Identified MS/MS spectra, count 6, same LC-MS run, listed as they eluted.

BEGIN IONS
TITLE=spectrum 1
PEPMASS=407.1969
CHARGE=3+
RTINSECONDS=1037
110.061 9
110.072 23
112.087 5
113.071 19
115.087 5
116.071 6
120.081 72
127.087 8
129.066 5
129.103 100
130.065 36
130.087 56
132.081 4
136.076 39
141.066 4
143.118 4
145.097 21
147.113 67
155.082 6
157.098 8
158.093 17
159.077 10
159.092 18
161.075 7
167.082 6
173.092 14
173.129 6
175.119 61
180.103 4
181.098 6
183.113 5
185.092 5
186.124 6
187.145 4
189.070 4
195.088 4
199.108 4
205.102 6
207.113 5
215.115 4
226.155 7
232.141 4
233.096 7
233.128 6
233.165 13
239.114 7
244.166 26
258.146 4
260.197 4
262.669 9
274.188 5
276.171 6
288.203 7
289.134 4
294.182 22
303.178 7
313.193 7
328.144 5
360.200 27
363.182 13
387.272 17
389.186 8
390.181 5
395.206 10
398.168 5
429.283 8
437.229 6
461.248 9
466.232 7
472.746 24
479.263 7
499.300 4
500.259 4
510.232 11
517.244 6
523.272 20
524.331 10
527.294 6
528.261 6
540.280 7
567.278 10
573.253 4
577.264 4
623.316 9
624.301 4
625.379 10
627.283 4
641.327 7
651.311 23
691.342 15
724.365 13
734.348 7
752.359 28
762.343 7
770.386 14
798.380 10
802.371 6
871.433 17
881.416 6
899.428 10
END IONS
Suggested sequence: KAEEDWTGAGR [90%]
Error: +4.9 ppm; Share of listed intensity explained: 13%; Cleavages seen: 6 of 10; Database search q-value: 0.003
Ions assigned: 112.087 -> immonium R-NH3; 158.093 -> y1-NH3; 159.092 -> immonium W; 175.119 -> y1; 183.113 -> b2-NH3; 215.115 -> y2-NH3; 232.141 -> y2; 303.178 -> y3; 360.200 -> y4; 461.248 -> y5; 573.253 -> b5

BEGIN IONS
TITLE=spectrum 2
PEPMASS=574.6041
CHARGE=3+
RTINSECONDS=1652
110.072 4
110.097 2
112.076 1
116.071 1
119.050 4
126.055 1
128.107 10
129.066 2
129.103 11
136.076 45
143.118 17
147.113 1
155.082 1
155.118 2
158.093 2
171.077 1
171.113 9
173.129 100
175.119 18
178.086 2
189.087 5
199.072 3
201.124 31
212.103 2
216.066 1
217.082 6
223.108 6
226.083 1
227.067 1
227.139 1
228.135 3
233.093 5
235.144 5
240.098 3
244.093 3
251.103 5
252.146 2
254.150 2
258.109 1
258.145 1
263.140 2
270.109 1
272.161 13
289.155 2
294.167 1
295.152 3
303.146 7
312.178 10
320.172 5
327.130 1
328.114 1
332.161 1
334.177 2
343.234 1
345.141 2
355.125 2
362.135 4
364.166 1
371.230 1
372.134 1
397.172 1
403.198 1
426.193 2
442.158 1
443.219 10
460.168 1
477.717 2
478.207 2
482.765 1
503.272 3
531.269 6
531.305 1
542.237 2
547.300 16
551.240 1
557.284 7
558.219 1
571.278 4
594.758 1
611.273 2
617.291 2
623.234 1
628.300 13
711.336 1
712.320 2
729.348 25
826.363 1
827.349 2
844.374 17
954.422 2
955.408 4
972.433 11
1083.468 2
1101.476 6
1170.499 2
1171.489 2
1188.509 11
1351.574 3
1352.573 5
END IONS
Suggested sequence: TVAVYSEQDTGQMHR [99%]
Error: +3.8 ppm; Share of listed intensity explained: 79%; Cleavages seen: 13 of 14; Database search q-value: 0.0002
Ions assigned: 110.072 -> immonium H; 136.076 -> immonium Y; 143.118 -> internal-VA-CO; 158.093 -> y1-NH3; 171.113 -> internal-VA; 173.129 -> a2; 175.119 -> y1; 189.087 -> internal-SE-CO; 199.072 -> internal-SE-H2O; 201.124 -> b2; 217.082 -> internal-SE; 223.108 -> internal-YS-CO; 233.093 -> internal-YS-H2O; 235.144 -> internal-VY-CO; 240.098 -> internal-EQ-H2O; 244.093 -> internal-QD; 251.103 -> internal-YS; 254.150 -> b3-H2O; 258.109 -> internal-EQ; 263.140 -> internal-VY; 272.161 -> b3; 294.167 -> y2-H2O; 295.152 -> y2-NH3; 312.178 -> y2; 327.130 -> internal-SEQ-H2O; 334.177 -> internal-AVY; 343.234 -> a4; 345.141 -> internal-SEQ; 371.230 -> b4; 426.193 -> y3-NH3; 443.219 -> y3; 460.168 -> internal-SEQD; 477.717 -> y8-H2O^2; 478.207 -> y8-NH3^2; 542.237 -> y9-H2O^2; 551.240 -> y9^2; 571.278 -> y4; 594.758 -> y10^2; 611.273 -> y5-NH3; 628.300 -> y5; 711.336 -> y6-H2O; 712.320 -> y6-NH3; 729.348 -> y6; 826.363 -> y7-H2O; 827.349 -> y7-NH3; 844.374 -> y7; 954.422 -> y8-H2O; 955.408 -> y8-NH3; 972.433 -> y8; 1083.468 -> y9-H2O; 1101.476 -> y9; 1170.499 -> y10-H2O; 1171.489 -> y10-NH3; 1188.509 -> y10; 1351.574 -> y11; 1352.573 -> y11 M+1

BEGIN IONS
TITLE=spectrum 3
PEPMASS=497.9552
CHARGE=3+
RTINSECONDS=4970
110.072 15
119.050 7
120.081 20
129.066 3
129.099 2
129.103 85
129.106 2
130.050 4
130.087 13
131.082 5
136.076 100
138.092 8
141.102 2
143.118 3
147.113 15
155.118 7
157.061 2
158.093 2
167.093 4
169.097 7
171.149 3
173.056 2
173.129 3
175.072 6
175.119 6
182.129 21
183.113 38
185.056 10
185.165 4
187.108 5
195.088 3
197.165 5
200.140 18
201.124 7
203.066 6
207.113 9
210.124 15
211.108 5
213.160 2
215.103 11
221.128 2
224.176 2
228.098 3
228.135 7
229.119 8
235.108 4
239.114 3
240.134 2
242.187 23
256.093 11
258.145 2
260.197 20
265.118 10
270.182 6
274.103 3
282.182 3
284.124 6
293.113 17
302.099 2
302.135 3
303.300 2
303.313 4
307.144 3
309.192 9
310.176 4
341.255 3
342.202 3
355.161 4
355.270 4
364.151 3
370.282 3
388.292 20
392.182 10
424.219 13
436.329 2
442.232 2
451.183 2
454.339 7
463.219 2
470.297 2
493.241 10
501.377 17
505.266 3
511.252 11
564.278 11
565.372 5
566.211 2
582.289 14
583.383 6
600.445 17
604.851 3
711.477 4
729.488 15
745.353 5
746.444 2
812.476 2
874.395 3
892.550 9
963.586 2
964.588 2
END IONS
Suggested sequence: QVVDSAYEVIKLK [99%]
Error: +6.2 ppm; Share of listed intensity explained: 59%; Cleavages seen: 10 of 12; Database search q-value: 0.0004; Protein: L-lactate dehydrogenase A chain (Ldha, P06151)
Ions assigned: 129.103 -> y1-H2O; 130.087 -> y1-NH3; 136.076 -> immonium Y; 147.113 -> y1; 200.140 -> a2; 210.124 -> b2-H2O; 211.108 -> b2-NH3; 228.135 -> b2; 242.187 -> y2-H2O; 256.093 -> internal-DSA-H2O; 260.197 -> y2; 274.103 -> internal-DSA; 284.124 -> internal-VDS-H2O; 302.135 -> internal-VDS; 309.192 -> b3-H2O; 310.176 -> b3-NH3; 341.255 -> internal-VIK; 342.202 -> internal-EVI; 355.270 -> internal-IKL; 364.151 -> internal-AYE; 370.282 -> y3-H2O; 388.292 -> y3; 392.182 -> internal-YEV; 424.219 -> b4-H2O; 442.232 -> b4; 451.183 -> internal-SAYE; 454.339 -> internal-VIKL; 463.219 -> internal-AYEV; 470.297 -> internal-EVIK; 501.377 -> y4; 505.266 -> internal-YEVI; 511.252 -> b5-H2O; 582.289 -> b6-H2O; 600.445 -> y5; 711.477 -> y6-H2O; 729.488 -> y6; 745.353 -> b7-H2O; 874.395 -> b8-H2O; 892.550 -> y7; 963.586 -> y8; 964.588 -> y8 M+1

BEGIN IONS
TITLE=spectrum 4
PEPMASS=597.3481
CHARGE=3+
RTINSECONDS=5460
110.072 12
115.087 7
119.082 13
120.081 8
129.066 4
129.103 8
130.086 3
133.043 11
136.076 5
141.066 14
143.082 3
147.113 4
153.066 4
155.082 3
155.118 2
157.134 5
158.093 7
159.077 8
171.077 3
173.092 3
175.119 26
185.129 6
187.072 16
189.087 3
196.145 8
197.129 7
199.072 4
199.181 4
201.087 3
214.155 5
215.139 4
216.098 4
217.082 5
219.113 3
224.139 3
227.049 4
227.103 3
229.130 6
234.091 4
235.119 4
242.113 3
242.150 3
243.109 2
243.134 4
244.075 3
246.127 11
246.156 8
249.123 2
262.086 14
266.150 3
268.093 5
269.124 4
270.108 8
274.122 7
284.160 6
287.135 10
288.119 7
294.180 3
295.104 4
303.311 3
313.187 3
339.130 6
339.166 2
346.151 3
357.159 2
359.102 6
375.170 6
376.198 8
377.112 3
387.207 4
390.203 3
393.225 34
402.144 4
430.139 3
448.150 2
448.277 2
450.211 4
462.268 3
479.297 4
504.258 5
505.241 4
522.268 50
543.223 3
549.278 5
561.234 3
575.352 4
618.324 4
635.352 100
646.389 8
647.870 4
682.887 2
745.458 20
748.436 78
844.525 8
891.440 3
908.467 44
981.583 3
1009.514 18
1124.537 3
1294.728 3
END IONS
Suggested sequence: QLALAPGGTHVVALVSTR [90%]
Error: +0.8 ppm; Share of listed intensity explained: 13%; Cleavages seen: 10 of 17; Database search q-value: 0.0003; Protein: WD repeat-containing protein 81 (Wdr81, Q5ND34)
Ions assigned: 110.072 -> immonium H; 158.093 -> y1-NH3; 175.119 -> y1; 214.155 -> a2; 224.139 -> b2-H2O; 242.150 -> b2; 313.187 -> b3; 462.268 -> y4; 479.297 -> b5-H2O; 575.352 -> y5; 646.389 -> y6; 682.887 -> y14^2; 745.458 -> y7; 844.525 -> y8; 981.583 -> y9

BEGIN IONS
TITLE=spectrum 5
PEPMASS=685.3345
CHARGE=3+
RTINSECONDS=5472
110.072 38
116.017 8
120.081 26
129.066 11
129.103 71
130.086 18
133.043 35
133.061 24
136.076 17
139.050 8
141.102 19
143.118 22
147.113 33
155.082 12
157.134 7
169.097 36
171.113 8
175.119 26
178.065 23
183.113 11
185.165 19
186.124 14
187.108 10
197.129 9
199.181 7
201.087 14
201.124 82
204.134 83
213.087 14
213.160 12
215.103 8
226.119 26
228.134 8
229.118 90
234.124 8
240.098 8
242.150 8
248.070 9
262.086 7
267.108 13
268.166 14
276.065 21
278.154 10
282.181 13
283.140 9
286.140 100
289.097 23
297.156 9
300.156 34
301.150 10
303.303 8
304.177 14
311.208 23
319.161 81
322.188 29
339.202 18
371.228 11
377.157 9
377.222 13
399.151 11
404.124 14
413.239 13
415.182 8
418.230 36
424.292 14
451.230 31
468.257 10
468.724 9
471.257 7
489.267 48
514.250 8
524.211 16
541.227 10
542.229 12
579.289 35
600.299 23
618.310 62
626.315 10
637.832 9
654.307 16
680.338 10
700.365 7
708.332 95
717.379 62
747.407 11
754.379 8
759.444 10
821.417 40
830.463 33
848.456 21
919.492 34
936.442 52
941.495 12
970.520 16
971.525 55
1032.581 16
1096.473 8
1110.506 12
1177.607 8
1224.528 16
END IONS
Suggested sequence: ALHEQEIDC(+57.02)QLVEAVDGK [99%]
Error: +1.5 ppm; Share of listed intensity explained: 68%; Cleavages seen: 15 of 17; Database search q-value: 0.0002; Protein: Procollagen galactosyltransferase 1 (Colgalt1, Q8K297)
Ions assigned: 110.072 -> immonium H; 129.103 -> y1-H2O; 130.086 -> y1-NH3; 133.043 -> immonium C(cam); 143.118 -> internal-AV-CO; 147.113 -> y1; 157.134 -> a2; 171.113 -> internal-AV; 185.165 -> internal-LV-CO; 186.124 -> y2-H2O; 187.108 -> y2-NH3; 201.087 -> internal-EA; 201.124 -> internal-ID-CO; 204.134 -> y2; 213.160 -> internal-LV; 215.103 -> internal-VD; 226.119 -> b4^2; 229.118 -> internal-ID; 242.150 -> internal-QL; 248.070 -> internal-DC(+57.02)-CO; 267.108 -> internal-HE; 276.065 -> internal-DC(+57.02); 286.140 -> internal-AVD; 289.097 -> internal-C(+57.02)Q; 300.156 -> internal-VEA; 301.150 -> y3-H2O; 304.177 -> b3-H2O; 319.161 -> y3; 322.188 -> b3; 404.124 -> internal-DC(+57.02)Q; 413.239 -> internal-LVEA; 415.182 -> internal-EAVD; 418.230 -> y4; 451.230 -> b4; 468.724 -> b8^2; 471.257 -> y5-H2O; 489.267 -> y5; 524.211 -> internal-HEQE; 579.289 -> b5; 600.299 -> y6-H2O; 618.310 -> y6; 680.338 -> a6; 708.332 -> b6; 717.379 -> y7; 821.417 -> b7; 830.463 -> y8; 936.442 -> b8; 941.495 -> y9-NH3; 1096.473 -> b9; 1224.528 -> b10

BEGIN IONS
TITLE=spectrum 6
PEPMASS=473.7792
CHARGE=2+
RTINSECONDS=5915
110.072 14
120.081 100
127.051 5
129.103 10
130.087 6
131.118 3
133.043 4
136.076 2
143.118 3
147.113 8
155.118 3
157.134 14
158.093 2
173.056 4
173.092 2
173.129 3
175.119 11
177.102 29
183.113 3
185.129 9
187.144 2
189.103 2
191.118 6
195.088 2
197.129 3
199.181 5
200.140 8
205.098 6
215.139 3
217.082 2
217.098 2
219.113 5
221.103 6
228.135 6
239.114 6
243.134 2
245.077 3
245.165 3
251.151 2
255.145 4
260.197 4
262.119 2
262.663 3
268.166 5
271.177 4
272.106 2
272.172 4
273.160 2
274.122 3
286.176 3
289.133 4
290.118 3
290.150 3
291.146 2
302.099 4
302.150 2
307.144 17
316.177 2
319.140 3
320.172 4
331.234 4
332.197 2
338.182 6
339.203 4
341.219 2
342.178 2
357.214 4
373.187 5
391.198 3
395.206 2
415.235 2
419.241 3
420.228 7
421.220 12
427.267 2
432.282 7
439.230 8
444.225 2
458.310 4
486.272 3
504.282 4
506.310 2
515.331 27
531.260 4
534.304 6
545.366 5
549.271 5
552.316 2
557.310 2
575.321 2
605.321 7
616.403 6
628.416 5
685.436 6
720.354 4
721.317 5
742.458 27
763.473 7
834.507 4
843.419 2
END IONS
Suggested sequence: GFGGIGGILR [99%]
Error: +4.5 ppm; Share of listed intensity explained: 39%; Cleavages seen: 6 of 9; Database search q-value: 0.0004; Protein: Eukaryotic peptide chain release factor subunit 1 (Etf1, Q8BWY3)
Ions assigned: 120.081 -> immonium F; 158.093 -> y1-NH3; 175.119 -> y1; 177.102 -> a2; 205.098 -> b2; 228.135 -> internal-GGI; 262.119 -> b3; 271.177 -> y2-NH3; 291.146 -> a4; 319.140 -> b4; 341.219 -> internal-IGGI; 458.310 -> y4; 515.331 -> y5; 628.416 -> y6; 685.436 -> y7; 742.458 -> y8
Further peaks fit a co-eluting peptide: IAFAITAIK [z=2] - 147.113 -> y1; 185.129 -> b2; 260.197 -> y2; 331.234 -> y3; 332.197 -> b3; 432.282 -> y4; 545.366 -> y5; 616.403 -> y6; 763.473 -> y7; 834.507 -> y8

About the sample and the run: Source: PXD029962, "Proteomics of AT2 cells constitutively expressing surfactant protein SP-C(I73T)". The origin of the sample is Mus musculus. Sample details: strain: C57BL/6J; material: isolated lung alveolar type 2 cells; genotype: Sftpc I73T knock-in with Emc3 deletion in AT2 cells (I73T/CreERT;Emc3 flox/flox). Proteolytic enzyme: trypsin. Note that the data were acquired on Q Exactive HF with HCD fragmentation.